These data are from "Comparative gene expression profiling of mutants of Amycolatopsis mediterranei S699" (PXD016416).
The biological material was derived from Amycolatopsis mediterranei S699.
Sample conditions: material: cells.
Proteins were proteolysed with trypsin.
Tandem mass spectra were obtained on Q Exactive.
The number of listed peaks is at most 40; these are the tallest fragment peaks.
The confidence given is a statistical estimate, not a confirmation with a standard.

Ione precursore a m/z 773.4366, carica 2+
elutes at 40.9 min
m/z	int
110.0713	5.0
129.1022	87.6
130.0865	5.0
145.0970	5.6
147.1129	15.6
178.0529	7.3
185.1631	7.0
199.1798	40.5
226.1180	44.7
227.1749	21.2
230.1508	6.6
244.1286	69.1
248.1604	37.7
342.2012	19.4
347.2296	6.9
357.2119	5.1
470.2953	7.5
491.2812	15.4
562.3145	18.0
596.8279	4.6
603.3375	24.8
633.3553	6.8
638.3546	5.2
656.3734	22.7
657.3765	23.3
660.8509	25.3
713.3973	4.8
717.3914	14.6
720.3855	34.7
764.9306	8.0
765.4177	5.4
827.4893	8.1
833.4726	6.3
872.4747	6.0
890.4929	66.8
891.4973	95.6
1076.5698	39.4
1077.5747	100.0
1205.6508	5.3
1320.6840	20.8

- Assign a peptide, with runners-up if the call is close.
  ILDKWGLSAAGSVTK 99%

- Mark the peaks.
  147.1129 [y1] | 248.1604 [y2] | 347.2296 [y3] | 491.2812 [y5] | 562.3145 [y6] | 633.3553 [y7] | 720.3855 [y8] | 833.4726 [y9] | 890.4929 [y10] | 1076.5698 [y11] | 227.1749 [b2] | 342.2012 [b3] | 470.2953 [b4] | 656.3734 [b5] | 713.3973 [b6] | 129.1022 [y1-H2O] | 130.0865 [y1-NH3] | 230.1508 [y2-H2O] | 872.4747 [y10-H2O] | 199.1798 [a2] | 244.1286 [internal DK] | 357.2119 [internal LDK]

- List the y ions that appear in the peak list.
  y1, y2, y3, y5, y6, y7, y8, y9, y10 and y11.